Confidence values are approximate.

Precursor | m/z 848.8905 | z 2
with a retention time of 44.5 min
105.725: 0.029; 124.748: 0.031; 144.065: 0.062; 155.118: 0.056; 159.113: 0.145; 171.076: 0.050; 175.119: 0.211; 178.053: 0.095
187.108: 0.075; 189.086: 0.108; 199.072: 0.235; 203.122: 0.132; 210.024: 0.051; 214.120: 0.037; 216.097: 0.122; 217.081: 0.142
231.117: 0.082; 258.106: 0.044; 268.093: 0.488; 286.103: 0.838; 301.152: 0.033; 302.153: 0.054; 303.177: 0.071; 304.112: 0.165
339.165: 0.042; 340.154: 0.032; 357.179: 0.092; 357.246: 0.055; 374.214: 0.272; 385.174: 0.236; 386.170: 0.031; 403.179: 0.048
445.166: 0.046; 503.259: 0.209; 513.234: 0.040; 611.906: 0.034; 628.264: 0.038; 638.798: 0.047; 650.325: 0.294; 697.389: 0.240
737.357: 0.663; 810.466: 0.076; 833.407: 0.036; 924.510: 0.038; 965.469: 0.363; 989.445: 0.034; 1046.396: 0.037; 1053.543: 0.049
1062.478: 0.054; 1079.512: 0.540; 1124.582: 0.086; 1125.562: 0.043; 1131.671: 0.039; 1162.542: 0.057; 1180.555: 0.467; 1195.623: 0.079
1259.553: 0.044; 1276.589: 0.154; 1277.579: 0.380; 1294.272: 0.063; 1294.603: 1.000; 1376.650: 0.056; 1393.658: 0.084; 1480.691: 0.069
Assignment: DTSVNTNDLSFEAQR (confidence 99%)
Molecular formula: C69H109N21O29; Precursor error: -2.1 ppm; Intensity explained: 75%; Cleavages seen: 12 of 14; Neutral mass: 1695.766 Da; Order not fixed by the main ion series: D1-T2, D8-L9
What each peak is:
159.113	int. SV-CO
175.119	y1
187.108	int. SV
189.086	a2
199.072	b2-H2O
214.120	int. VN
216.097	int. NT
217.081	b2
286.103	b3-H2O
301.152	int. SVN
303.177	y2
304.112	b3
374.214	y3
385.174	b4-H2O
403.179	b4
445.166	int. NTND
503.259	y4
638.798	y11-H2O 2+
650.325	y5
737.357	y6
833.407	y7-NH3
965.469	y8
1062.478	y9-NH3
1079.512	y9
1162.542	y10-H2O
1180.555	y10
1276.589	y11-H2O
1277.579	y11-NH3
1294.603	y11
1376.650	y12-NH3
1393.658	y12
1480.691	y13

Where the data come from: Proteolysis: trypsin. Instrument = Q Exactive; fragmentation = HCD.